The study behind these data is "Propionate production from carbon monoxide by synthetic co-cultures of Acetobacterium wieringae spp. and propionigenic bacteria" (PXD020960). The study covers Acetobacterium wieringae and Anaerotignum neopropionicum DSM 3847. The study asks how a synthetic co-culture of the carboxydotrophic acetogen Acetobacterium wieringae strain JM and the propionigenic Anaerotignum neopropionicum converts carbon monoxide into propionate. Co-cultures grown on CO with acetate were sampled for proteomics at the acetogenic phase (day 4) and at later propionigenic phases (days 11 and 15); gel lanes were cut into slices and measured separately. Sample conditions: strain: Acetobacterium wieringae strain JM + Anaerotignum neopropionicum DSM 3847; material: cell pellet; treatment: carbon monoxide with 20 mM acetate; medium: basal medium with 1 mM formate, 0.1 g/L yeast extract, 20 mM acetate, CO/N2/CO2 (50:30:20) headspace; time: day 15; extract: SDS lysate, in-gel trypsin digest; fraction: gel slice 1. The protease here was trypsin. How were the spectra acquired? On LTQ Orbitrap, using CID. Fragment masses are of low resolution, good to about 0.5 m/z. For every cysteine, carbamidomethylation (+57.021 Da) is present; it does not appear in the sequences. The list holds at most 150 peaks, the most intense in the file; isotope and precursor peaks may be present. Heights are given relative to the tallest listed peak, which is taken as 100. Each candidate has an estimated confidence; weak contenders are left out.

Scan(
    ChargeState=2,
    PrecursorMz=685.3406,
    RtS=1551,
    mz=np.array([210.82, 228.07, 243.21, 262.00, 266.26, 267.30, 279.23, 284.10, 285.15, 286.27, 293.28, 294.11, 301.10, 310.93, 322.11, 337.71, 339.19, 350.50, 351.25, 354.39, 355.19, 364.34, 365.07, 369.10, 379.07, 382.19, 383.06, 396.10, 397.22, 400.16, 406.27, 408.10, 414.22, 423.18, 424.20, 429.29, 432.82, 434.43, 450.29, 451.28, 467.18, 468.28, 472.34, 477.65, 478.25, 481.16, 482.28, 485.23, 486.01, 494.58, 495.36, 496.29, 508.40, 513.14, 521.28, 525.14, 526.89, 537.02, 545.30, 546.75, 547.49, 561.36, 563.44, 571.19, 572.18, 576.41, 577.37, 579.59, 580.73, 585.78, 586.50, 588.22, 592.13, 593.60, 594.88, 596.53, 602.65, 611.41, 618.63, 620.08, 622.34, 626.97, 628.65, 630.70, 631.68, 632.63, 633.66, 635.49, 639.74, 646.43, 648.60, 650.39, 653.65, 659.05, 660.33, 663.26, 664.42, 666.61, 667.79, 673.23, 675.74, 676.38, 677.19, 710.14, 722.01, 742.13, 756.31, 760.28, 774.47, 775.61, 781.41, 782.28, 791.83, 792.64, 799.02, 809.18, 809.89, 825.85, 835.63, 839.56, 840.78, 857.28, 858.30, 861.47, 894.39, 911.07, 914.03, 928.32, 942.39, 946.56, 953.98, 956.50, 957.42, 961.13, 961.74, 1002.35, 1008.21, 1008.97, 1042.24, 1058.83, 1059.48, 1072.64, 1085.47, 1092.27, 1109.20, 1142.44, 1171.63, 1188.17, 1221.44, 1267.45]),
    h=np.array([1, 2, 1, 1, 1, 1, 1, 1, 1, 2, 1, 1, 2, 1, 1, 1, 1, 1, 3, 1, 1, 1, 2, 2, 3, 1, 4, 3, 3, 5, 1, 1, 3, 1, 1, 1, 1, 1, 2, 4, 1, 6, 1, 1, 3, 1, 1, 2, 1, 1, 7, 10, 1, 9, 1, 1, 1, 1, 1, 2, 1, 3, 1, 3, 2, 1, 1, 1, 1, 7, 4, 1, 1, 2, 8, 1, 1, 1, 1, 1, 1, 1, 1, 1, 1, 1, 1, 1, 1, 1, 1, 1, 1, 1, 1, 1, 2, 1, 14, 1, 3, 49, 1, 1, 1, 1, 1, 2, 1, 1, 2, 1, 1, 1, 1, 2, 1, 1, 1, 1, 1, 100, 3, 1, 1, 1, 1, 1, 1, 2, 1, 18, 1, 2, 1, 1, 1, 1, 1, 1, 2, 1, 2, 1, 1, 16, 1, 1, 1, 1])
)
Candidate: LNGEVPAGAHIEY (0.99)
Modifications: none; Calculated mass: 1368.6674 Da; Mass error: -0.5 ppm; Cleavages seen: 5 of 12; From protein: Clostridial hydrophobic W (FXB42_07820, A0A5D0WNU2); Protein positions: 93-105; Stretches of unproven order: L1-N2, P6-A9, H10-Y13
Peak identities: 561.36 [y4], 857.28 [y8], 956.50 [y9], 1085.47 [y10], 1142.44 [y11], 414.22 [b4], 513.14 [b5], 396.10 [b4-H2O], 495.36 [b5-H2O], 496.29 [b5-NH3], 664.42 [b7-NH3], 485.23 [a5], 781.41 [a9], 676.38 [parent-H2O 2+], 858.30 [y8 isotope], 957.42 [y9 isotope]